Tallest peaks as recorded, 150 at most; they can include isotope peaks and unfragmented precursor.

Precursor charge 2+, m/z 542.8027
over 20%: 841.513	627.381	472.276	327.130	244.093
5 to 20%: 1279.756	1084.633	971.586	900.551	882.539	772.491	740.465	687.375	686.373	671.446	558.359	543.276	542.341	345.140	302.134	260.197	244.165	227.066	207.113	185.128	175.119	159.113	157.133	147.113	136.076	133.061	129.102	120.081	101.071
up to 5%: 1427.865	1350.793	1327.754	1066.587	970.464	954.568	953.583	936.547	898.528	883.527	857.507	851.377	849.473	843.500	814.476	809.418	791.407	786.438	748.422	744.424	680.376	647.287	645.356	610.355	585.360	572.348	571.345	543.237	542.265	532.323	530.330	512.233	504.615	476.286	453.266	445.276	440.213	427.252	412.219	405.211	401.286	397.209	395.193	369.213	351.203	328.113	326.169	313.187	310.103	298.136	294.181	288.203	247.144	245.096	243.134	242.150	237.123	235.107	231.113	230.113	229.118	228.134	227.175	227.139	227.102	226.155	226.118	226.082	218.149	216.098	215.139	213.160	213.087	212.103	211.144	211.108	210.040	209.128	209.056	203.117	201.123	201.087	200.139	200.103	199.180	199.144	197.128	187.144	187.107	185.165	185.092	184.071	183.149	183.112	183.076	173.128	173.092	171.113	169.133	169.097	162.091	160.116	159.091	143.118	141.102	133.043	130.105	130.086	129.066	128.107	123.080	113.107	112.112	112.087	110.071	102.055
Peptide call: DQTLPELLR
Probability: 99%
Modified residues: none
Molecular formula: C47H81N13O16
Calculated mass: 1083.5924 Da
Error: -1.5 ppm
Explained intensity: 38%
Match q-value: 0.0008
Matched peaks: 175.12: y1, 288.20: y2, 401.29: y3, 530.33: y4, 627.38: y5, 740.47: y6, 841.51: y7, 244.09: b2, 345.14: b3, 610.36: y5-17, 476.29: y8-18^2, 226.08: b2-18, 227.07: b2-17, 327.13: b3-18, 328.11: b3-17, 440.21: b4-18, 216.10: a2, 101.07: Q immonium, 102.06: E immonium, 112.09: R-17 immonium, 245.10: b2+i

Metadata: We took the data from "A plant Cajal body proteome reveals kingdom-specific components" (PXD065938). Sample origin: Nicotiana benthamiana. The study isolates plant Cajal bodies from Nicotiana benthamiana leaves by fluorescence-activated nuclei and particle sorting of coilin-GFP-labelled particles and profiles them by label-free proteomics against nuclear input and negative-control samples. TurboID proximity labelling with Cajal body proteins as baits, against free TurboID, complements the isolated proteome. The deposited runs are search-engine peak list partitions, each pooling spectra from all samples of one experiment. The sample: material: leaf nuclear fractions and isolated Cajal bodies; extract: fluorescence-activated sorted nuclei and particles, crosslink reversed; method: label-free, Orbitrap Exploris 480, top20 HCD; pooled peak list. For digestion, trypsin was used. Multiply charged fragments may be listed at their singly charged m/z, since the data were charge-deconvoluted.